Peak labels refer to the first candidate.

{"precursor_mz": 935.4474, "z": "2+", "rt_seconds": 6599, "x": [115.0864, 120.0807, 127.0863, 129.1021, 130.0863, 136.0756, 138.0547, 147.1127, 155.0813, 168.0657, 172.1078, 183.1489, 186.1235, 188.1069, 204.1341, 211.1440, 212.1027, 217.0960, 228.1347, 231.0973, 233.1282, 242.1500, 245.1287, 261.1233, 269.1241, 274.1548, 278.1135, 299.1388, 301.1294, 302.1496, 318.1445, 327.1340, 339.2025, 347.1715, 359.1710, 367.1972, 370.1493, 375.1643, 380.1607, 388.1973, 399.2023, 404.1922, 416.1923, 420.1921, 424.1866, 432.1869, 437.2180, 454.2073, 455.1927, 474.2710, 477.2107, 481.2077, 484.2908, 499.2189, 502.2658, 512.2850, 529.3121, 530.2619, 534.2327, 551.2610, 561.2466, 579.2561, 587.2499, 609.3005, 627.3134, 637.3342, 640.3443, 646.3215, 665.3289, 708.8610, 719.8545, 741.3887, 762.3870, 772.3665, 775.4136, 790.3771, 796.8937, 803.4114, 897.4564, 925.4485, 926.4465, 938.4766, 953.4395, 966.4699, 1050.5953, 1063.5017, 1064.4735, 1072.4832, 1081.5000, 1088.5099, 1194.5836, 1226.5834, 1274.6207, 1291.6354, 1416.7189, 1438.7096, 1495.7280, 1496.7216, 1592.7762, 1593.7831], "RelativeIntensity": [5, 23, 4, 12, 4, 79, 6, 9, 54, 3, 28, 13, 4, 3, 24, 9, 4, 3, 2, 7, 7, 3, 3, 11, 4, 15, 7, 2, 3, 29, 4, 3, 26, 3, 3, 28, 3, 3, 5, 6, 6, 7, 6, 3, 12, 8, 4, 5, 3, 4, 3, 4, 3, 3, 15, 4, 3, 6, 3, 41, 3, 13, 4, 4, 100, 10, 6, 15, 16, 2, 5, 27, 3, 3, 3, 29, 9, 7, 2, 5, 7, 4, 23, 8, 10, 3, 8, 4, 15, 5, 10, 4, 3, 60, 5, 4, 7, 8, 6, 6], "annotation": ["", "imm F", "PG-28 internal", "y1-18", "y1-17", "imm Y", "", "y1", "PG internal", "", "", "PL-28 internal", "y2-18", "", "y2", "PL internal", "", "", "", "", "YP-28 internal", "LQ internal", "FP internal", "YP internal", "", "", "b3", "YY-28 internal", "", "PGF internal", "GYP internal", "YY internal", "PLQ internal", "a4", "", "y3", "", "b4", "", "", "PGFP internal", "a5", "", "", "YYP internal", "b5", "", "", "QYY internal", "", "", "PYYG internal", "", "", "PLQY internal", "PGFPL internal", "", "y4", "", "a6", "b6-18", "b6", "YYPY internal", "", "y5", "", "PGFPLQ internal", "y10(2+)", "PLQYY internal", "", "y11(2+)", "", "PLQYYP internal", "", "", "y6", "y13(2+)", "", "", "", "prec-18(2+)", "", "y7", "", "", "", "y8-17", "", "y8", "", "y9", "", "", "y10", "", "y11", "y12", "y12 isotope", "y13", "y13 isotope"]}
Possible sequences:
- GGYPGFPLQYYPYYGK [99%]
PTMs: none
Calculated monoisotopic mass: 1868.8774 Da
Explained intensity: 77%
Backbone bonds with an ion: 13 of 15
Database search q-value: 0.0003
From protein: Sodium/potassium-transporting ATPase subunit beta (ATP1B1, G3MWR4)
Measured neutral mass: 1868.880 Da
Cleavage: one end was not made by the enzyme
Residues whose order the peaks leave open: G1-Y3

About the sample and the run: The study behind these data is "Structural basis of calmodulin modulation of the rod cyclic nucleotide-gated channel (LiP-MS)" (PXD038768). The sample analysed here came from Bos taurus. Experimental condition: material: rod outer segment membranes. Proteolysis was carried out with trypsin. MS/MS on Orbitrap Exploris 480, fragmentation by HCD.